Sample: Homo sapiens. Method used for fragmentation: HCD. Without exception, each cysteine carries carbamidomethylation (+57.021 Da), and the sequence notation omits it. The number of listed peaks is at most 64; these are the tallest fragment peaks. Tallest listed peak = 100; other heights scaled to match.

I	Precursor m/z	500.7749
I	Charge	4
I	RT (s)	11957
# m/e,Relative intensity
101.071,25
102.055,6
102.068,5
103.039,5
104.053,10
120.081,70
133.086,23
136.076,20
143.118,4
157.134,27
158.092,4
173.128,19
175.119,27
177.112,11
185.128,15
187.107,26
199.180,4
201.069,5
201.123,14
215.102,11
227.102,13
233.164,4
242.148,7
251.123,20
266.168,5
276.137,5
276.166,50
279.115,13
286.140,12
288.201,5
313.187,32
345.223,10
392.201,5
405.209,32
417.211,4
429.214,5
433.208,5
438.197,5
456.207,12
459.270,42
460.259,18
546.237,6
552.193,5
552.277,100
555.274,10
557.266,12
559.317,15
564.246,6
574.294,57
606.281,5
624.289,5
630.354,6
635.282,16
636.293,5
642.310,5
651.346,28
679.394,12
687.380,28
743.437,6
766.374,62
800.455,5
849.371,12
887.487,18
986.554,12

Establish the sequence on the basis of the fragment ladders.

From precursor m/z 500.7749 and charge 4+, the neutral mass comes to 1999.070 Da.

y series | from C-terminus | start H2O + H+ (19.018):
y1 175.119: +156.101 = R
y2 288.201: +113.082 = L/I
y3 345.223: +57.022 = G
y4 459.270: +114.047 = N
y5 574.294: +115.024 = D
y6 687.380: +113.086 = L/I
y7 800.455: +113.075 = L/I
y8 887.487: +87.032 = S
y9 986.554: +99.067 = V
Gap from the last y ion to MH+: 1013.52 = a gap of unknown composition

b ladder, read from the N-terminal end, beginning with a proton (1.007):
b2 185.128: +184.121 = possibly A + L/I (order not shown)
b3 313.187: +128.059 = Q
b4 460.259: +147.072 = F
b5 559.317: +99.058 = V

Joining the ladders at b 559.317 and y 986.554: 455.21 = a gap of unknown composition

So far the sequence reads [184.121 Da]QFV[455.21 Da]VSLLDNGLR, with masses in place of the unread parts. Each L may be isoleucine.

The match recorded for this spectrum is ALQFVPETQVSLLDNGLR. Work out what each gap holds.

Gap 184.121 -> AL (184.121)
Gap 455.21 -> PETQ (455.202)
Its calculated mass is 1999.074 Da, and the precursor gives 1999.070.

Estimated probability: 99%
Peaks accounted for: immonium F (120.081), y5 (574.294), y4 (459.270), b3 (313.187), y6 (687.380), a2 (157.134), y1 (175.119), immonium Q (101.071), b4 (460.259), y8 (887.487), b2 (185.128), b5 (559.317), y5-NH3 (557.266), internal PETQ (456.207), y9 (986.554), internal PETQV (555.274), y3 (345.223), immonium E (102.055), y7 (800.455), y2 (288.201), internal PETQVS (642.310), y1-NH3 (158.092)